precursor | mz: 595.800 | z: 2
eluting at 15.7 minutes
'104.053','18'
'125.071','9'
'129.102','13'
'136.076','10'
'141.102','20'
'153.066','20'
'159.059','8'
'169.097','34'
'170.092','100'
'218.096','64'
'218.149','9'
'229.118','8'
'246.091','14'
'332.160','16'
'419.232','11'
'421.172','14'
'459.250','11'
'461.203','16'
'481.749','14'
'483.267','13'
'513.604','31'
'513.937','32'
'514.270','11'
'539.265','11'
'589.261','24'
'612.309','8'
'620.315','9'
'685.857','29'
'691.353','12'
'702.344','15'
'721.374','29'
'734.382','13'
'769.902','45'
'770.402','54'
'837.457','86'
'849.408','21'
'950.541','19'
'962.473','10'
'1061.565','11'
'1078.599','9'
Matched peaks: 734.382 -> y7, 849.408 -> y8, 481.749 -> y9^2+, 539.265 -> y10^2+, 229.118 -> b2
Top candidate: LDIDSSDKAAR
ID confidence: favoured, 75%
Other candidates: anything else (outside chance, 25%)
Neutral mass: 1189.585 Da

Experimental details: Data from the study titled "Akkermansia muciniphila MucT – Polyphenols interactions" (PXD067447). Sample source (organism): Akkermansia muciniphila ATCC BAA-835. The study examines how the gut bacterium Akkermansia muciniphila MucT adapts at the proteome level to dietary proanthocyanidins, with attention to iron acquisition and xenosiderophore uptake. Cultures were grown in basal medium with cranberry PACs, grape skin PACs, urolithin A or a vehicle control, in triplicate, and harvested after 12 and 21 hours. Recorded for this sample: strain: MucT (ATCC BAA-835); material: cells; medium: basal medium; treatment: vehicle control; time: 21 h. Digested with trypsin. Mass spectrometer Orbitrap Exploris 480, fragmentation HCD.